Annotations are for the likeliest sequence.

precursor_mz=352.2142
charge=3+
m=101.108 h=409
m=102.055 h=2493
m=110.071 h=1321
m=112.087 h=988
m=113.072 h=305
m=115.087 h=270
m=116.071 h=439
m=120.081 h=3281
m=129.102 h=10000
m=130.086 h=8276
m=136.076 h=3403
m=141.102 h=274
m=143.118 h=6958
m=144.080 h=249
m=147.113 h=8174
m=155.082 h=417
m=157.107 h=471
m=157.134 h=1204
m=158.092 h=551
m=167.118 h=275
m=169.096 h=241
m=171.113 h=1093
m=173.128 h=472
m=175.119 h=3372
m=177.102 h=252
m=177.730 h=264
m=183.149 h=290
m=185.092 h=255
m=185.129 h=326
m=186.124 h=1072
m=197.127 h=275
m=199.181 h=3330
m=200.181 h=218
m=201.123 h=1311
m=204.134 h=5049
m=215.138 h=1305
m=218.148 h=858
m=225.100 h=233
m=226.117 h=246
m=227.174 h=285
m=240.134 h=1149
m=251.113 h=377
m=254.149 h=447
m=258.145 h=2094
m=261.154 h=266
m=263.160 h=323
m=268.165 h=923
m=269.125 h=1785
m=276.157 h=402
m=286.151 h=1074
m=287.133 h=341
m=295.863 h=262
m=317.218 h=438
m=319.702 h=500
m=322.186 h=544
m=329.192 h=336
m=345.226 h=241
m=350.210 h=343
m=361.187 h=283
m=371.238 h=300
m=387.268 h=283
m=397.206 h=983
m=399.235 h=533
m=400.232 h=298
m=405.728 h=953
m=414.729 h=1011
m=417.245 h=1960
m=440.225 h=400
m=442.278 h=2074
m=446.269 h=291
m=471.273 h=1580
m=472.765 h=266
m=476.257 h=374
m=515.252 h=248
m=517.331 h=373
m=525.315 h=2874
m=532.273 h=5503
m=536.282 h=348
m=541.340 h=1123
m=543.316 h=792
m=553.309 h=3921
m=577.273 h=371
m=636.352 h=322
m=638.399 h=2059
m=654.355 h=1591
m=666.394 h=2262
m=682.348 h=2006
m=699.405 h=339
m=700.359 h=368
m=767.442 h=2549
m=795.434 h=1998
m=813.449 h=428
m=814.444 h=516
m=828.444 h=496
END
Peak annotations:
* 147.113 = y1
* 276.157 = y2
* 446.269 = y4
* 543.316 = y5
* 699.405 = y6
* 350.210 = y6 2+
* 828.444 = y7
* 414.729 = y7 2+
* 471.273 = y8 2+
* 227.174 = b2
* 666.394 = b6
* 129.102 = y1-H2O
* 130.086 = y1-NH3
* 258.145 = y2-H2O
* 263.160 = y5-H2O 2+
* 405.728 = y7-H2O 2+
* 199.181 = a2
* 638.399 = a6
* 268.165 = PGL internal
* 397.206 = PGLE internal
* 399.235 = LER internal
* 440.225 = ERPG internal
* 101.108 = imm(K)
* 102.055 = imm(E)
* 112.087 = imm(R-NH3)
Assignment: LLERPGLEK (99%)
Chemical formula: C47H83N13O14; Theoretical neutral mass: 1053.6182 Da; Mass error: +2.4 ppm; Bond coverage: 8 of 8; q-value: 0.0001; Measured neutral mass: 1053.621 Da; Order not fixed by the main ion series: none

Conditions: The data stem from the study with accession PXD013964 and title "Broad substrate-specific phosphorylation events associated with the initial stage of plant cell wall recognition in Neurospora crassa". Derived from Neurospora crassa. Sample details: strain: FGSC 2489; genotype: wild type; medium: Vogel's salts, pre-grown on 2% sucrose; treatment: glucomannodextrins; dose: 2 mM; time: 2 minute. Cleaved with trypsin. What were the spectra measured on? Q Exactive.